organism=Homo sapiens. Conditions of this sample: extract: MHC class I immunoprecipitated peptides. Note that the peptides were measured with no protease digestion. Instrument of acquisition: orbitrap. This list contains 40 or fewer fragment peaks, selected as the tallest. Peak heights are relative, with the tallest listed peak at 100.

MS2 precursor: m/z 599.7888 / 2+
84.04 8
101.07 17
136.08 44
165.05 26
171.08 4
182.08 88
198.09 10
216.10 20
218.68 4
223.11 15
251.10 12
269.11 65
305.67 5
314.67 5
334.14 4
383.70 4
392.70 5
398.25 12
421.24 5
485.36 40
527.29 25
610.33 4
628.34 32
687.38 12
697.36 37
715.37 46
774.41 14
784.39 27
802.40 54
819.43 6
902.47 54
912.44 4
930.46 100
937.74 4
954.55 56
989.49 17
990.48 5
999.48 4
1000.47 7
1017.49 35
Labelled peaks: 84.04 E-H2O immonium; 101.07 Q immonium; 136.08 Y immonium; 182.08 y1; 198.09 int(SQ-H2O); 216.10 int(SQ); 251.10 y2-H2O; 269.11 y2; 305.67 b5-H2O 2+; 314.67 b5 2+; 392.70 b7-H2O 2+; 398.25 b3; 527.29 b4; 610.33 b5-H2O; 628.34 b5; 687.38 a6; 697.36 b6-H2O; 715.37 b6; 774.41 a7; 784.39 b7-H2O; 802.40 b7; 902.47 a8; 912.44 b8-H2O; 930.46 b8; 999.48 b9-H2O; 1000.47 b9-NH3; 1017.49 b9
Peptide matches:
- RLQETSSQSY - 0.99
Backbone bonds with an ion: 7 of 9; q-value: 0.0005; Organism: Homo sapiens; Residues the ladder does not order: R1-Q3